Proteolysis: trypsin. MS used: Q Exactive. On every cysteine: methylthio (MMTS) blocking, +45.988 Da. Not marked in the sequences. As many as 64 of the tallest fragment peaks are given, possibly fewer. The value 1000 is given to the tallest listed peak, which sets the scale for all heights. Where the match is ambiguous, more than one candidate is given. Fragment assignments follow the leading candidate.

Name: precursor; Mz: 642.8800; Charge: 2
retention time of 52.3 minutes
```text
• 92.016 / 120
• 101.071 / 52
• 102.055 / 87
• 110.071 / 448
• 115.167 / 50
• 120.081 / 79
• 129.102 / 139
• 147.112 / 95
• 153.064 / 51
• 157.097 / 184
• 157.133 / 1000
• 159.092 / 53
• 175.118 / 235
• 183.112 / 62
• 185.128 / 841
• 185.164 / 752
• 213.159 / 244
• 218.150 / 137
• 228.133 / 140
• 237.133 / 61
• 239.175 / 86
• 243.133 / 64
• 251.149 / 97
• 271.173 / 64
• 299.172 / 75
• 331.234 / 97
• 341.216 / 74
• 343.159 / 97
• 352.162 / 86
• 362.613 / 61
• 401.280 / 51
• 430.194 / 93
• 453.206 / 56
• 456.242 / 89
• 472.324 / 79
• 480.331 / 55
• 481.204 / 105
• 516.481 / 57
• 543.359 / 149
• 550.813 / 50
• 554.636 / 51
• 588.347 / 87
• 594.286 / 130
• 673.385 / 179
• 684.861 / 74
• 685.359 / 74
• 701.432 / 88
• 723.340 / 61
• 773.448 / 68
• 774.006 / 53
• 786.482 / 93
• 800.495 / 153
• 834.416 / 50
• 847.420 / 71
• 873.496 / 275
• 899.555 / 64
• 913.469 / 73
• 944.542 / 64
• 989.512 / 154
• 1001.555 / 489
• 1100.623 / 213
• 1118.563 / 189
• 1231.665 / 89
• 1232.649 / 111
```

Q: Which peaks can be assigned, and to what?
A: y1 +K at 147.112, y2 +A at 218.150, y3 +L at 331.234, y6 +NDI at 673.385, y7 +I at 786.482, y8 +S at 873.496, y9 +A at 944.542, y10 +G at 1001.555, y11 +V at 1100.623, y11^2 at 550.813, b2 +AI at 185.128, b4 +VG at 341.216, y1-18 at 129.102, a2 at 157.133, VGA internal at 228.133, IND internal at 343.159, SIND internal at 430.194, INDI internal at 456.242

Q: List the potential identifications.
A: AIVGASINDILAK (99%)

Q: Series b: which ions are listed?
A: b2 and b4.